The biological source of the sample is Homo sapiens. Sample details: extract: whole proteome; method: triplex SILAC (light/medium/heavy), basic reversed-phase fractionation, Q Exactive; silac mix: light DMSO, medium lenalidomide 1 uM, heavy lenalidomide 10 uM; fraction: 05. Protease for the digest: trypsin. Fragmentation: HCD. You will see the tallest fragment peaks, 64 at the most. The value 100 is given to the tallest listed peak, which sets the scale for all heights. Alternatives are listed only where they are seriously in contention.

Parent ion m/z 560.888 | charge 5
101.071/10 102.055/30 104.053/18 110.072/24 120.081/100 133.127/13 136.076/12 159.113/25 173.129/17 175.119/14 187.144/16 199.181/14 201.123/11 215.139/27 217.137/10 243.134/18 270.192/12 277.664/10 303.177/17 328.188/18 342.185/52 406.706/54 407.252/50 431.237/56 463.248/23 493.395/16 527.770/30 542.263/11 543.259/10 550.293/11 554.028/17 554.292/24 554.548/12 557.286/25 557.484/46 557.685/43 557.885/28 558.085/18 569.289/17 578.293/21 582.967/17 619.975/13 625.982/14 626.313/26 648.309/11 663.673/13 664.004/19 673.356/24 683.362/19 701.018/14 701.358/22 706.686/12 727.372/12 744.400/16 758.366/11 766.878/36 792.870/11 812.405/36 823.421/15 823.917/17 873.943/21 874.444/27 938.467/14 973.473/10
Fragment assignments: y1 at 175.119, y2 at 303.177, y3 at 431.237, y6 at 744.400, y11^2 at 701.358, y12^2 at 766.878, y13^2 at 823.421, y14^2 at 873.943, y14^3 at 582.967, y15^2 at 938.467, y15^3 at 625.982, y16^3 at 663.673, y17^3 at 706.686, b2 at 270.192, b3 at 407.252, b4^2 at 277.664, b5 at 683.362, b5^2 at 342.185, b6 at 812.405, b6^2 at 406.706, b7^2 at 463.248, b8^2 at 527.770, b9^2 at 578.293, y4-H2O at 542.263, y6-NH3 at 727.372, y12-NH3^2 at 758.366, b9-H2O^2 at 569.289, precursor-H2O^5 at 557.286, precursor-NH3^5 at 557.484, int. TI-CO at 187.144, int. TI at 215.139, int. EL at 243.134, imm(Q) at 101.071, imm(E) at 102.055, imm(M) at 104.053, imm(H) at 110.072, imm(F) at 120.081, precursor-NH3^5 isotope at 557.685, precursor-NH3^5 2nd isotope at 557.885, precursor-NH3^5 3rd isotope at 558.085, y15^3 isotope at 626.313, y16^3 isotope at 664.004, y13^2 isotope at 823.917, y14^2 isotope at 874.444
ID: LRHFEELETIMDREKEALEQQR
Confidence: 0.99
Modified residues: none
Chemical formula: C119H194N36O40S
Theoretical neutral mass: 2799.3974 Da
Order not fixed by the main ion series: L1-R2, D12-E16, A17-E19